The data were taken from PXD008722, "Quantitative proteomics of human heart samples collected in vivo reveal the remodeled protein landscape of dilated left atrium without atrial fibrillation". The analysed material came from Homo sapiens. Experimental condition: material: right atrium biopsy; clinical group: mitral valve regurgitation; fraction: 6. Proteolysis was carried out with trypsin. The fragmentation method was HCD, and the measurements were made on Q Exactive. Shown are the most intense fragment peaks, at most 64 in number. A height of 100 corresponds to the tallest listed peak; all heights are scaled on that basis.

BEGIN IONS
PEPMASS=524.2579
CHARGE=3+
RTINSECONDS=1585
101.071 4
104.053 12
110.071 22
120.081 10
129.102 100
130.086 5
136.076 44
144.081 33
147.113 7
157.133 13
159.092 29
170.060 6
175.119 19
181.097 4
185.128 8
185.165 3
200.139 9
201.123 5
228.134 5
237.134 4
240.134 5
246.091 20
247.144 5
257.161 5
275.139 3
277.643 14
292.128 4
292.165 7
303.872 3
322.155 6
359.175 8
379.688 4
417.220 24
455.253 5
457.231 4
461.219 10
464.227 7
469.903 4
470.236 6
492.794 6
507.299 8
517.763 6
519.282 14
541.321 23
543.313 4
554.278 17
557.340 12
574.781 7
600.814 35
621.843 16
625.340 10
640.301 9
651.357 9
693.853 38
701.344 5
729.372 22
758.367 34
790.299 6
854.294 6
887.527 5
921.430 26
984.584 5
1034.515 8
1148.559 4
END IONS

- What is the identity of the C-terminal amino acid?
  Arginine [R].

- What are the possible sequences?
  YKMNLYGFHGGQR - almost certain, 99%

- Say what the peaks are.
  imm Y (136.076) | y7 (758.367) | y8 (921.430) | y4 (417.220) | imm H (110.071) | y1 (175.119) | y5 (554.278) | y5²⁺ (277.643) | imm M (104.053) | y8²⁺ (461.219) | imm F (120.081) | y11²⁺ (640.301) | y9 (1034.515) | MNL internal (359.175) | b2 (292.165) | y10²⁺ (574.781) | y9²⁺ (517.763) | y12³⁺ isotope (470.236) | y6 (701.344) | y12³⁺ (469.903) | imm Q (101.071) | y7²⁺ (379.688) | y10 (1148.559) | b2-NH3 (275.139)